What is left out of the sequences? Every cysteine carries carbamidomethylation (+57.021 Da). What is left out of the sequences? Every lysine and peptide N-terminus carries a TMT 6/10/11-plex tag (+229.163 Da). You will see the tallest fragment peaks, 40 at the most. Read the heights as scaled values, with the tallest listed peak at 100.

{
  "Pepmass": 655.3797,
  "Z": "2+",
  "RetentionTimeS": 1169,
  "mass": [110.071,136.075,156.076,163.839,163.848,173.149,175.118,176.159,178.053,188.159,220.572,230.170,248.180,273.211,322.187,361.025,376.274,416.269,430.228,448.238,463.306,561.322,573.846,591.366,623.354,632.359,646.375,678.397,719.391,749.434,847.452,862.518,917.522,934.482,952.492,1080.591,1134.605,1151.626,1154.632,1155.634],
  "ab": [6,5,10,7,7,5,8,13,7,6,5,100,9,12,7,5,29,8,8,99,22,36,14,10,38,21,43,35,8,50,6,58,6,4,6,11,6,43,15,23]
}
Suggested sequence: W(diox)IASQSK
Confidence: 0.90
Other possibilities: none close
Backbone bonds with an ion: 6 of 6
Annotated peaks: 230.170 -> intact tag, 376.274 -> y1, 448.238 -> b1, 463.306 -> y2, 561.322 -> b2, 591.366 -> y3, 632.359 -> b3, 646.375 -> precursor-H2O²⁺, 678.397 -> y4, 719.391 -> b4, 749.434 -> y5, 847.452 -> b5, 862.518 -> y6, 934.482 -> b6

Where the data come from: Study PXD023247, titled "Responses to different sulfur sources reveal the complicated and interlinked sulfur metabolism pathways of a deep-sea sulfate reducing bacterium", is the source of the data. Source organism: Oceanidesulfovibrio marinus. Conditions of this sample: run type: fraction series; strain: CS1; material: cells. Enzyme used for proteolysis: trypsin. Mass spectrometer Q Exactive Plus, fragmentation HCD.